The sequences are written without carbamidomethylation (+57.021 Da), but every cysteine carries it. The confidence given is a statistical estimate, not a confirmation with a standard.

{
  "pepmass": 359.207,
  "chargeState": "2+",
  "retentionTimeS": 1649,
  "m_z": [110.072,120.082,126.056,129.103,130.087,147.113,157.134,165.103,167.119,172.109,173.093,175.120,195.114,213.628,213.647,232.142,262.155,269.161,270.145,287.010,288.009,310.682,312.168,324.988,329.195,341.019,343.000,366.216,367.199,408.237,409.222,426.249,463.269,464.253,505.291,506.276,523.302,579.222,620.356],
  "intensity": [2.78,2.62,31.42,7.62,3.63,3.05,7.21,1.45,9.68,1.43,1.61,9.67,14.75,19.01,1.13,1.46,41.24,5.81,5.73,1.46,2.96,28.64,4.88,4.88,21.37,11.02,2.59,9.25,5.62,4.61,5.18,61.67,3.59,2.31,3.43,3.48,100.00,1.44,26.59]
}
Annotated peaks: 167.119 is a2, 175.120 is y1, 195.114 is b2, 213.628 is y4^2+, 232.142 is y2, 262.155 is y5^2+, 310.682 is y6^2+, 312.168 is y3-NH3, 329.195 is y3, 408.237 is y4-H2O, 409.222 is y4-NH3, 426.249 is y4, 506.276 is y5-NH3, 523.302 is y5, 620.356 is y6
Rank 1: PPPPPGR
ID confidence: secure, 99%
Modifications: none
Elemental formula: C33H52N10O8
Order taken from the database: none

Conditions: The analysed material came from Homo sapiens. The spectra were recorded with HCD fragmentation.